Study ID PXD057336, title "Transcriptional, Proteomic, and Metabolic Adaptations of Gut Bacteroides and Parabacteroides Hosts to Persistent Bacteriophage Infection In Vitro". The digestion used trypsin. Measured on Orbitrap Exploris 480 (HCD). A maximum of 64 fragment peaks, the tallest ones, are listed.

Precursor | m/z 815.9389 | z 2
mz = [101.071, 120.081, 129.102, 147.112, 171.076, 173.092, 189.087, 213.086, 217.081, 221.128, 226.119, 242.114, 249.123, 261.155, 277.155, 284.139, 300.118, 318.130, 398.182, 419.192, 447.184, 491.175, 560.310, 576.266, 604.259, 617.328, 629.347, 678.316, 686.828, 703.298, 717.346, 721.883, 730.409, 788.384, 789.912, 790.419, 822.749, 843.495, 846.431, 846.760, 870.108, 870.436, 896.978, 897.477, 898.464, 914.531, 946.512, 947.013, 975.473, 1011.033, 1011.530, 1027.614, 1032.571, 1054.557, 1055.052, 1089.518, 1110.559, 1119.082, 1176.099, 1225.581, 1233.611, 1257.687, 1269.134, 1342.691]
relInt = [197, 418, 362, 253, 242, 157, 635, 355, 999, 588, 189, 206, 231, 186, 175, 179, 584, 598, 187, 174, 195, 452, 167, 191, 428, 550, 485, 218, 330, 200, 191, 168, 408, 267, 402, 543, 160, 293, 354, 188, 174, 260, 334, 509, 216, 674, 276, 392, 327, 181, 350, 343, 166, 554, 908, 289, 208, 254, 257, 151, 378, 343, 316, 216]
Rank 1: PDYDLIAILGPTASGK
Estimated probability: 0.99
Chemical formula: C74H119N17O24
Error: +1.1 ppm
Cleavages seen: 9 of 15
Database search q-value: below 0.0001
Measured neutral mass: 1629.863 Da
Order not fixed by the main ion series: P1-D2, Y3-D4, P11-G15
Annotated peaks:
y1-H2O	129.10
y1	147.11
b2	213.09
b4	491.18
y6	560.31
a5	576.27
b5	604.26
y7	617.33
b6	717.35
y8	730.41
b7	788.38
y9	843.50
y10	914.53
y11	1027.61